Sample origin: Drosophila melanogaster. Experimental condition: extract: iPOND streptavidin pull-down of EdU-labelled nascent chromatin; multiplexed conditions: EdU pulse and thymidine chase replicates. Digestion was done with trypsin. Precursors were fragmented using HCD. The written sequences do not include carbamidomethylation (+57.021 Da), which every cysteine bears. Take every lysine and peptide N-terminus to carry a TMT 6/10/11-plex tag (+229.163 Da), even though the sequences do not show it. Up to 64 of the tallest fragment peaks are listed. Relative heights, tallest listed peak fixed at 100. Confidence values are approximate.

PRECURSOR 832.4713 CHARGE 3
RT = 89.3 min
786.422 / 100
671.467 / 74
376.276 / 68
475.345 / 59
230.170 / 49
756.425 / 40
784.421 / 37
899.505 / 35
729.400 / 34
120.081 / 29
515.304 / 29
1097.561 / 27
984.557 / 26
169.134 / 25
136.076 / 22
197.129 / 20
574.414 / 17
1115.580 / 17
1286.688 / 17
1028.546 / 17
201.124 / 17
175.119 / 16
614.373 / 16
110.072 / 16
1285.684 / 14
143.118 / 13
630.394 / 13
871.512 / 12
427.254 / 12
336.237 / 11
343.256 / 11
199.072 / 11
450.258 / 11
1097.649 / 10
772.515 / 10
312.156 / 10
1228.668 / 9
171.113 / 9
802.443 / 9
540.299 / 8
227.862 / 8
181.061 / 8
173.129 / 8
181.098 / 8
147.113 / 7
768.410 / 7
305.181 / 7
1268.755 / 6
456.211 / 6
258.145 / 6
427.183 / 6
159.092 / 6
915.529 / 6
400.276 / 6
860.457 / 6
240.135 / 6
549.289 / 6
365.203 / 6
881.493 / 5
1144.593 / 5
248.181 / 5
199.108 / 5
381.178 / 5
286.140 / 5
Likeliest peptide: IGDVDGIESLGLLD(-h2o)DTPVVK - 45% / IGDVDGIESLGLLDD(-h2o)TPVVK - 45%
The site of the modification is ambiguous.
Matched peaks for the leading candidate: 143.118 (internal-GI-28), 169.134 (internal-PV-28), 171.113 (internal-GI), 173.129 (internal-SL-28), 181.098 (internal-TP-18), 197.129 (internal-PV), 199.108 (internal-TP), 201.124 (internal-SL), 230.170 (cleaved tag), 240.135 (internal-SLG-18), 258.145 (internal-SLG), 286.140 (internal-DGI), 336.237 (y4^2), 343.256 (b1), 376.276 (y1), 400.276 (b2), 427.183 (internal-LD(-h2o)DT), 475.345 (y2), 515.304 (b3), 574.414 (y3), 614.373 (b4), 671.467 (y4), 729.400 (b5), 768.410 (b6-18), 772.515 (y5), 786.422 (b6), 871.512 (a7), 881.493 (b7-18), 899.505 (b7), 984.557 (y7), 1028.546 (b8), 1097.561 (b9-18), 1097.649 (y8), 1115.580 (b9), 1228.668 (b10), 1285.684 (b11), 1286.688 (b11 13C)